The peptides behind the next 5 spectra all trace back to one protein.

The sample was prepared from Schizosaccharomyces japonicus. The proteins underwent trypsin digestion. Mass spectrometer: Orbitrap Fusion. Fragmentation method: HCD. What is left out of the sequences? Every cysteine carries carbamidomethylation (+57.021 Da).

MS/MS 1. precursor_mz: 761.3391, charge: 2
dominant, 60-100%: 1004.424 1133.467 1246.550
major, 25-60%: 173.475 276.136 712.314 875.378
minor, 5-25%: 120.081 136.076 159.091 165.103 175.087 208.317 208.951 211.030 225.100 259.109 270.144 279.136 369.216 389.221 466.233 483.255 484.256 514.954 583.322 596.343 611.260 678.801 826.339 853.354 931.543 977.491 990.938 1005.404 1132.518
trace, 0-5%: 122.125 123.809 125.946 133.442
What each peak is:
- F immonium, 120.081
- Y immonium, 136.076
- b2-NH3, 259.109
- b2, 276.136
- b3, 389.221
- y4, 611.260
- y10-H2O++, 678.801
- y5, 712.314
- y6, 875.378
- y7, 1004.424
- y8, 1133.467
- y9, 1246.550
Candidate peptides:
  FQIEEYTCQ(deam)FR	0.95

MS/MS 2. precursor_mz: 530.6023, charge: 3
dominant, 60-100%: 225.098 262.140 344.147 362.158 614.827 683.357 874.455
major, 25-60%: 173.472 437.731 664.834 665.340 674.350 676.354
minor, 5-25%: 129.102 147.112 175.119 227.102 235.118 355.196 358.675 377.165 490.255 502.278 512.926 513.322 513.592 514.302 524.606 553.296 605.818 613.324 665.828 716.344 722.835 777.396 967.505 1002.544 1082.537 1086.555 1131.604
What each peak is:
- y1-H2O, 129.102
- y1, 147.112
- b2, 225.098
- int. PE, 227.102
- int. HP, 235.118
- y2, 262.140
- b3-H2O, 344.147
- int. PEK, 355.196
- b6++, 358.675
- b3, 362.158
- y3, 377.165
- y8++, 437.731
- y4, 490.255
- prec-H2O+++, 524.606
- int. PEKPT, 553.296
- y11-H2O++, 605.818
- int. PTSVLD, 613.324
- y11++, 614.827
- b12++, 664.834
- b12++ M+1, 665.340
- y12-H2O++, 674.350
- y6, 676.354
- y12++, 683.357
- b6, 716.344
- y7, 777.396
- y8, 874.455
- y9, 1002.544
- b10-H2O, 1082.537
- y10, 1131.604
Candidate peptides:
  SHHPEKPTSVLDDK	0.99

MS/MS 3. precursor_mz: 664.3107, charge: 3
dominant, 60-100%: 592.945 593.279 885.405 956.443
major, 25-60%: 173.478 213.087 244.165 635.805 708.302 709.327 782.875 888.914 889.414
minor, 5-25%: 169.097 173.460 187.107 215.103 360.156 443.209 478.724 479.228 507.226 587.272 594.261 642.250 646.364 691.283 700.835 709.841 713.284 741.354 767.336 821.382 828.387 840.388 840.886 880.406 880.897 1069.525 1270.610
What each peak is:
- y3++, 187.107
- int. DP, 213.087
- b2, 215.103
- y2, 244.165
- int. PDF, 360.156
- y9++, 443.209
- y10++, 478.724
- int. PDFF, 507.226
- y17+++, 592.945
- y17+++ M+1, 593.279
- y13++, 635.805
- int. PDFFSN, 708.302
- y7, 741.354
- y15++, 782.875
- y8, 828.387
- y16++, 840.388
- y17-NH3++, 880.406
- y9, 885.405
- y17++, 888.914
- y17++ M+1, 889.414
- y10, 956.443
- y11, 1069.525
- y13, 1270.610
Candidate peptides:
  VDPDFFSNLAGSGSHSEPK	0.99

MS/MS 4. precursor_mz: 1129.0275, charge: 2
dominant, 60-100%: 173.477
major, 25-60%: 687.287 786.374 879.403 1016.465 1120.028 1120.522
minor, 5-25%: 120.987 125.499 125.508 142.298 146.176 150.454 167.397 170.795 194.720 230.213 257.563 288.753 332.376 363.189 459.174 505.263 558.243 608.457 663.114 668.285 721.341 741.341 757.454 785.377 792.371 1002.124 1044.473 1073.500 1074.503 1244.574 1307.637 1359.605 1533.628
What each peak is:
- y3, 363.189
- int. AEEE, 459.174
- y5, 505.263
- b5, 558.243
- b6-H2O, 668.285
- y7, 721.341
- b7, 785.377
- y15++, 786.374
- y8, 792.371
- y9, 879.403
- y10, 1016.465
- prec-H2O++, 1120.028
- prec-NH3++, 1120.522
- y12, 1244.574
- y13, 1359.605
Candidate peptides:
  VAEEEQVLDN(deam)LHSATDAASEK	0.95

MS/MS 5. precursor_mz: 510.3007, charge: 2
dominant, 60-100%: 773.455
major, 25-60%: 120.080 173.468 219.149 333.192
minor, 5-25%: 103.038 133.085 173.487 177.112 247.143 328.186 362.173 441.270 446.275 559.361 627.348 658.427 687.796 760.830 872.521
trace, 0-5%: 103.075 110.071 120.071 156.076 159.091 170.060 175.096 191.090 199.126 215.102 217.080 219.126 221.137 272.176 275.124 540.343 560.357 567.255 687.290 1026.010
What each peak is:
- F immonium, 120.080
- W immonium, 159.091
- int. VD, 215.102
- a2, 219.149
- b2, 247.143
- int. DVL, 328.186
- y2, 333.192
- b3, 362.173
- int. DVLL, 441.270
- y3, 446.275
- y4, 559.361
- y5, 658.427
- y6, 773.455
- y7, 872.521
Candidate peptides:
  FVDVLLWK	0.99

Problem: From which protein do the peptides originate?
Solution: Reticulon-like protein (rtn1, B6JZ25).

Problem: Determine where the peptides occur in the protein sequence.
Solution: VAEEEQVLDNLHSATDAASEK (17-37), VDPDFFSNLAGSGSHSEPK (60-78), SHHPEKPTSVLDDK (95-108), FVDVLLWK (227-234), FQIEEYTCQFR (390-400).

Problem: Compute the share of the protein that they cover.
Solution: Of the 425 residues in the protein, the peptides cover 73, or 17%.